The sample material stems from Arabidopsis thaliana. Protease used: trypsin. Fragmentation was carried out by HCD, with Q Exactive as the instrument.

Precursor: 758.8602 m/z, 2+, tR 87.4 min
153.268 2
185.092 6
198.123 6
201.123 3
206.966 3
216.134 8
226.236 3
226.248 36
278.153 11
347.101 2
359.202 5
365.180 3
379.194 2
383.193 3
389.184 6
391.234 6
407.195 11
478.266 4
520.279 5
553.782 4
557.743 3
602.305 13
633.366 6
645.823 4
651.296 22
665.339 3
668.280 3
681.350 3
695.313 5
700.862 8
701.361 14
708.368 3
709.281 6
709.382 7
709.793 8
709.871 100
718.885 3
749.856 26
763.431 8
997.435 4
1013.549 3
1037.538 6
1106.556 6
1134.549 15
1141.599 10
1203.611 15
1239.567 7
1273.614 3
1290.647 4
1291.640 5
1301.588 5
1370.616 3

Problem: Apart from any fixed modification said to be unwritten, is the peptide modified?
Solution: Yes, it carries phosphorylation on S4.

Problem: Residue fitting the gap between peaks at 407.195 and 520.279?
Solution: The match is leucine or isoleucine (L/I): gap 113.084, residue mass 113.084.

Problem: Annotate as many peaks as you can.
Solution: 185.092 -> int. SP, 198.123 -> b2-H2O, 216.134 -> b2, 278.153 -> y2, 389.184 -> y3-H2O, 407.195 -> y3, 520.279 -> y4, 553.782 -> y9-H3PO4++, 602.305 -> y10-H3PO4++, 633.366 -> y5, 645.823 -> y11-H3PO4++, 651.296 -> y10++, 709.871 -> p-H3PO4++, 749.856 -> p-H2O++, 997.435 -> b8, 1037.538 -> y8, 1106.556 -> y9-H3PO4, 1141.599 -> b10-H3PO4, 1203.611 -> y10-H3PO4, 1239.567 -> b10, 1290.647 -> y11-H3PO4, 1291.640 -> y11-H3PO4 isotope, 1301.588 -> y10, 1370.616 -> b11

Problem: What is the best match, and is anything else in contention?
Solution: KSPS[Phospho]FQELIEMK
Chance of being right: 99%